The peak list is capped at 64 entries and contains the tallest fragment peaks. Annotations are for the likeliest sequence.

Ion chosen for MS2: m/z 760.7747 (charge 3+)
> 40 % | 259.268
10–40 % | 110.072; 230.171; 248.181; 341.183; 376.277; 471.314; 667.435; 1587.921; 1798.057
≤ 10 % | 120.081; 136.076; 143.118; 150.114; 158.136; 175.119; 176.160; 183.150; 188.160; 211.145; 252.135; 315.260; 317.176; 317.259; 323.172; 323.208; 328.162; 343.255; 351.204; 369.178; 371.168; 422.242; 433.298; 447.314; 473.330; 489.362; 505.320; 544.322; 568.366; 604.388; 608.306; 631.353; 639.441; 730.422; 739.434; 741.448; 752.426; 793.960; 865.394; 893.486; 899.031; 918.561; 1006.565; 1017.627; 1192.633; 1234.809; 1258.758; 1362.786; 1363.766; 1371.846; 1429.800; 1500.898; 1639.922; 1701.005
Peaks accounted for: 175.119: y1; 544.322: y6; 631.353: y7; 730.422: y8; 893.486: y9; 1006.565: y10; 1192.633: y12; 343.255: b1; 471.314: b2; 568.366: b3; 667.435: b4; 918.561: b7; 1017.627: b8; 315.260: a1; 639.441: a4; 136.076: imm. Y; 230.171: tag ion
Candidates, best first:
#1 [TMT6plex]-LQPVPPGVAGELYVSGAGLAR (confidence 90%)
Chemical formula: C101[13C]4H171N26[15N]O29; Theoretical neutral mass: 2279.2841 Da; Precursor mass error: +8.0 ppm; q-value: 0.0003; Protein match: Dimodular nonribosomal peptide synthase (dhbF, P45745); Organism: Bacillus subtilis; Neutral mass: 2279.302 Da; Residues the ladder does not order: P5-G7, G10-E11, G16-A20

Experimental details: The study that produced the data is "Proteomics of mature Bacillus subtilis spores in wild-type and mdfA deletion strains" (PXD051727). The origin of the sample is Bacillus subtilis PY79. Experimental condition: strain: PY79; material: mature spores; extract: high pH reversed-phase peptide fraction; fraction: 6. Digestion protease: trypsin. For these measurements the instrument was Orbitrap Fusion.